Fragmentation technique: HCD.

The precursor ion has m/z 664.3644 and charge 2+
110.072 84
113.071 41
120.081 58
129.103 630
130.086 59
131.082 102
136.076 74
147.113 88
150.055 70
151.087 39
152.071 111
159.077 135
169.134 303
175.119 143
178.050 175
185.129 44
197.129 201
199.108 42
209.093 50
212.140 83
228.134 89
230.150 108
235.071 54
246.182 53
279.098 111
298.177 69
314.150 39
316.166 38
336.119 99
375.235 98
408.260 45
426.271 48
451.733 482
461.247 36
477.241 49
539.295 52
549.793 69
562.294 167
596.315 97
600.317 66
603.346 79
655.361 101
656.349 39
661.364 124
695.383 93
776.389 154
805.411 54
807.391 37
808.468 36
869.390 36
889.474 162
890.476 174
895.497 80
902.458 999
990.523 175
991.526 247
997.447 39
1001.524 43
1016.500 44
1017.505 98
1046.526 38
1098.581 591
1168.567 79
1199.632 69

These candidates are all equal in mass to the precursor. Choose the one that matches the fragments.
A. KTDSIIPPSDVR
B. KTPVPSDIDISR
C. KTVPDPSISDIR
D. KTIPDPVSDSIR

Answer: B, KTPVPSDIDISR.

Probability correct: 99%
Ions assigned:
y1+ 175.119
b2-H2O+ 212.140
b2+ 230.150
internal TPV 298.177
y3+ 375.235
b4-H2O+ 408.260
b4+ 426.271
y8++ 451.733
y10++ 549.793
y11++ 600.317
y5+ 603.346
prec-H2O++ 655.361
y7+ 805.411
y8+ 902.458
y9+ 1001.524
y10+ 1098.581
y11+ 1199.632